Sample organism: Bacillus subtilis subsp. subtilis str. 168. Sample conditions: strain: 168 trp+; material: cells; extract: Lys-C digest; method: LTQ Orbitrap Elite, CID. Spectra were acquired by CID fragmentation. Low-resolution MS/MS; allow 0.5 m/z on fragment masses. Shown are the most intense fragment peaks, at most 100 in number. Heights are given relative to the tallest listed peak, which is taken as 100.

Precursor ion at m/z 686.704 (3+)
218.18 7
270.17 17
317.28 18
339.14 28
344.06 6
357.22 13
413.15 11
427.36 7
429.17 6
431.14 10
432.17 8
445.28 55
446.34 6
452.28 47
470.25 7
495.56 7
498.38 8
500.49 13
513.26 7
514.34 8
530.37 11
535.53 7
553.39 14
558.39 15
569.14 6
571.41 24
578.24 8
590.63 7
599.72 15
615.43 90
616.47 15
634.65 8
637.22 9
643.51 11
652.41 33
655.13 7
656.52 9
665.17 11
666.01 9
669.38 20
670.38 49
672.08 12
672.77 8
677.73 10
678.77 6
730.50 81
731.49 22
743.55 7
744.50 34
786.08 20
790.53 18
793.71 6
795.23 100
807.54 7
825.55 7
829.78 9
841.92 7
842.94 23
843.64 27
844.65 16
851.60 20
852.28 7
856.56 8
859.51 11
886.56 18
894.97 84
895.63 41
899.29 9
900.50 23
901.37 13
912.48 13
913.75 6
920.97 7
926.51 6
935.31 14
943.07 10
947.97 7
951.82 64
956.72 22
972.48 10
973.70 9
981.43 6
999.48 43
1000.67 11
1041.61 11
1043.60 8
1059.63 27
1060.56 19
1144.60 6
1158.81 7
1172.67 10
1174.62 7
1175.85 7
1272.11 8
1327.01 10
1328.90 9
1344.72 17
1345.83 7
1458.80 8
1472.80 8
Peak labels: 218.18 -> y2+ +AK; 317.28 -> y3+ +V; 445.28 -> y4+ +Q; 558.39 -> y5+ +I; 615.43 -> y6+ +G; 730.50 -> y7+ +D; 843.64 -> y8+ +L; 972.48 -> y9+ +E; 1059.63 -> y10+ +S; 530.37 -> y10++; 1158.81 -> y11+ +V; 744.50 -> y14++ +EEA; 795.23 -> y15++ +T; 851.60 -> y16++ +I; 894.97 -> y17++ +S; 951.82 -> y18++ +I; 270.17 -> b2+ +(carb)-LI; 357.22 -> b3+ +S; 470.25 -> b4+ +I; 571.41 -> b5+ +T; 900.50 -> b8+ +EEA; 999.48 -> b9+ +V; 500.49 -> b9++; 1328.90 -> b12+ +SEL; 665.17 -> b12++; 807.54 -> b15++ +DGI; 920.97 -> b17++ +QV; 956.72 -> b18++ +A; 427.36 -> y4-H2O+; 825.55 -> y8-H2O+; 1041.61 -> y10-H2O+; 786.08 -> y15-H2O++; 452.28 -> b4-H2O+; 553.39 -> b5-H2O+; 446.34 -> y4+ M+1; 616.47 -> y6+ M+1; 731.49 -> y7+ M+1; 844.65 -> y8+ M+1; 901.37 -> b8+ M+1; 1000.67 -> b9+ M+1; 1060.56 -> y10+ M+1
Peptide matches:
* (carb)-LISITEEAVSELDGIQVAK - 80%